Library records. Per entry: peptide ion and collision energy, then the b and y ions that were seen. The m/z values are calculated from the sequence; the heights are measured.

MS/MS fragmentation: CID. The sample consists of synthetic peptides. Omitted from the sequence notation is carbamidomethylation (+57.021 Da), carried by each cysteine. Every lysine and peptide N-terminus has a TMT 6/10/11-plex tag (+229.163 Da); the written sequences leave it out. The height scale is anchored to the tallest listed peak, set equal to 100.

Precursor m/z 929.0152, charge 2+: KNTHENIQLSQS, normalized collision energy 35
434.225 1 y4
562.283 2 y5
587.428 8 b1
591.835 23 b6++
648.377 51 b7++
701.471 7 b2
712.407 85 b8++
768.949 100 b9++
789.410 2 y7
802.519 5 b3
812.465 21 b10++
876.494 65 b11++
939.578 9 b4
1055.512 3 y9
1068.620 14 b5
1156.559 1 y10
1182.663 9 b6
1270.602 2 y11
1295.747 15 b7
1423.806 3 b8

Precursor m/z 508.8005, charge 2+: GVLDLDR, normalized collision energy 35
175.119 24 y1
287.192 2 b1
386.260 9 b2
403.230 70 y3
499.344 9 b3
518.257 1 y4
614.371 100 b4
631.341 3 y5
727.455 7 b5
730.409 1 y6
842.482 46 b6

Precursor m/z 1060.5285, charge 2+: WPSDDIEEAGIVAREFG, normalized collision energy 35
416.250 45 b1
508.251 2 y4
513.302 1 b2
579.289 6 y5
589.296 1 y11++
600.334 6 b3
678.357 10 y6
703.352 2 y13++
715.361 54 b4
791.441 5 y7
830.388 59 b5
848.462 13 y8
852.907 6 y16++
884.957 9 b14++
919.500 37 y9
943.472 12 b6
949.478 29 b15++
1023.013 22 b16++
1048.542 14 y10
1072.515 12 b7
1177.585 11 y11
1201.557 19 b8
1272.595 10 b9
1290.669 76 y12
1329.616 10 b10
1405.696 61 y13
1442.700 9 b11
1520.723 5 y14
1541.769 6 b12
1607.755 4 y15
1612.806 2 b13
1704.807 100 y16

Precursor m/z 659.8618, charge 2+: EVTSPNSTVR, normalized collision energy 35
274.187 5 y2
288.659 2 y5++
359.213 95 b1
375.235 7 y3
431.225 4 y8++
458.281 55 b2
462.267 5 y4
480.759 2 y9++
559.329 49 b3
576.310 5 y5
646.361 89 b4
673.363 41 y6
743.414 5 b5
760.395 55 y7
857.457 31 b6
861.442 99 y8
944.489 23 b7
960.511 100 y9
1045.536 31 b8
1144.605 37 b9

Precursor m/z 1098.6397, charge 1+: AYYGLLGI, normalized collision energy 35
464.271 11 b2
627.334 12 b3
684.355 18 b4
797.440 37 b5
798.440 100 y7
910.524 26 b6
967.545 8 b7

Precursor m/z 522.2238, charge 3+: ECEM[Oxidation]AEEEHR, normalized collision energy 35
175.119 13 y1
312.178 40 y2
350.156 7 y5++
359.213 20 b1
385.675 33 y6++
441.220 40 y3
459.193 33 y7++
570.263 100 y4
648.286 80 b3
695.776 13 b9++
699.306 80 y5
770.343 80 y6
795.321 47 b4
866.359 27 b5
995.401 7 b6

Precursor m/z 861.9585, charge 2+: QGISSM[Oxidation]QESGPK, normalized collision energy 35
358.229 36 b1
376.276 15 y1
415.250 30 b2
473.328 45 y2
528.334 60 b3
530.350 46 y3
598.295 3 y9++
615.366 29 b4
617.382 100 y4
849.434 5 b6
874.483 13 y6
977.492 11 b7
1021.519 9 y7
1106.535 42 b8
1108.551 16 y8
1193.567 23 b9
1195.583 47 y9
1250.588 19 b10
1308.667 5 y10
1347.641 4 b11
1365.688 30 y11

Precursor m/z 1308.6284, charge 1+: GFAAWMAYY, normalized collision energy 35
434.260 6 b2
505.297 15 b3
576.334 31 b4
762.414 47 b5
893.454 65 b6
964.491 100 b7
1127.555 90 b8